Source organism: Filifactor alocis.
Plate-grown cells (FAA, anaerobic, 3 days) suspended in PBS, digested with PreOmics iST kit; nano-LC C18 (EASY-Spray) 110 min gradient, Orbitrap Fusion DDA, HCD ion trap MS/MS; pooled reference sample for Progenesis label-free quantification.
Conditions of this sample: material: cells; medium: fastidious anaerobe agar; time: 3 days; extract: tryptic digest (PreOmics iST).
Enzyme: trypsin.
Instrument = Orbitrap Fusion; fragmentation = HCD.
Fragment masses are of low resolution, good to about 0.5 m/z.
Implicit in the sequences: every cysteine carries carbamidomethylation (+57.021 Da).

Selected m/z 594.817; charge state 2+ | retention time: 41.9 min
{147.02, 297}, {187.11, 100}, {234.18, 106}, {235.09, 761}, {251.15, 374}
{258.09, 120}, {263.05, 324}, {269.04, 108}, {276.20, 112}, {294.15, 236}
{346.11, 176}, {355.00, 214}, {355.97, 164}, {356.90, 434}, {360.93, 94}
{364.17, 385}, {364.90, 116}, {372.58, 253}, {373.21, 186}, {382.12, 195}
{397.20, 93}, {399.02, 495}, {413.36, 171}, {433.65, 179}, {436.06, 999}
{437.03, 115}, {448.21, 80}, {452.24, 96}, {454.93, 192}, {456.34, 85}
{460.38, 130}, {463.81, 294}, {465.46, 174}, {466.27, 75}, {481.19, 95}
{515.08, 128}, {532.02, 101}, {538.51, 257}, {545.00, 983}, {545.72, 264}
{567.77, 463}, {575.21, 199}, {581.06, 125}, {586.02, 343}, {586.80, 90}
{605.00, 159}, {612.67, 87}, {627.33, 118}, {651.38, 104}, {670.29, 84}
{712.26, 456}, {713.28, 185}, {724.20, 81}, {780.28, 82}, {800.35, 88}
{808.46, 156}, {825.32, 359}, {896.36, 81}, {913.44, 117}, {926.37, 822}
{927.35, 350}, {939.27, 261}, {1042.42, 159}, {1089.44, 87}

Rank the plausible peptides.
VYTLHDAIEK
Est. probability: 0.99

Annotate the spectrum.
* 147.02 = y1
* 235.09 = a2
* 258.09 = y2-H2O
* 263.05 = b2
* 276.20 = y2
* 346.11 = b3-H2O
* 356.90 = y6^2
* 364.17 = b3
* 413.36 = y7^2
* 463.81 = y8^2
* 575.21 = y5
* 586.02 = parent-H2O^2
* 712.26 = y6
* 713.28 = y6+i
* 800.35 = b7
* 825.32 = y7
* 913.44 = b8
* 926.37 = y8
* 927.35 = y8+i
* 1042.42 = b9
* 1089.44 = y9

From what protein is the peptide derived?
Glutaconate CoA-transferase subunit A (gctA, D6GTN1), residues 4 to 13.

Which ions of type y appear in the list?
y1, y2, y5, y6, y7, y8 and y9.

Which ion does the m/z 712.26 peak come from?
At m/z 712.26: y6, corresponding to the last 6 residues (HDAIEK), charge 1+.